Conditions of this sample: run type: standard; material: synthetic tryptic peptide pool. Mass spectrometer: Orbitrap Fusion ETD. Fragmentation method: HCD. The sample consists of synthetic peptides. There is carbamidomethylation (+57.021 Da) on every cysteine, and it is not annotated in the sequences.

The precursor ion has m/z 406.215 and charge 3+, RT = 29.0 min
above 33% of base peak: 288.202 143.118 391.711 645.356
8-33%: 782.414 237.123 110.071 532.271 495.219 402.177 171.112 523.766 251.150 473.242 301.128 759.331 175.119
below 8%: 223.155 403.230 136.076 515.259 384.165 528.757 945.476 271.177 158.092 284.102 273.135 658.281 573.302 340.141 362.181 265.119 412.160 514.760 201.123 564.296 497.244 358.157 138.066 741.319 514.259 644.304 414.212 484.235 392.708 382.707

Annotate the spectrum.
y1 (175.119); y2 (288.202); y3 (403.230); y4 (532.271); y5 (645.356); y6 (782.414); y6++ (391.711); y7 (945.476); y7++ (473.242); y8++ (523.766); y9++ (573.302); b2 (171.112); y1-NH3 (158.092); y2-NH3 (271.177); y4-H2O (514.259); y6-H2O++ (382.707); y8-H2O++ (514.760); y9-H2O++ (564.296); a2 (143.118); VT internal (201.123); HL-CO internal (223.155); TY-CO internal (237.123); HL internal (251.150); TY internal (265.119); YH-CO internal (273.135); YH internal (301.128); LED internal (358.157); TYH-H2O internal (384.165); TYH internal (402.177); YHL internal (414.212); HLED internal (495.219); TYHL internal (515.259); H immonium (110.071); Y immonium (136.076)

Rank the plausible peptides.
AVTYHLEDLR
Assignment confidence: 99%

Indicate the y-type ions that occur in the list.
y1, y2, y3, y4, y5, y6, y7, y8 and y9.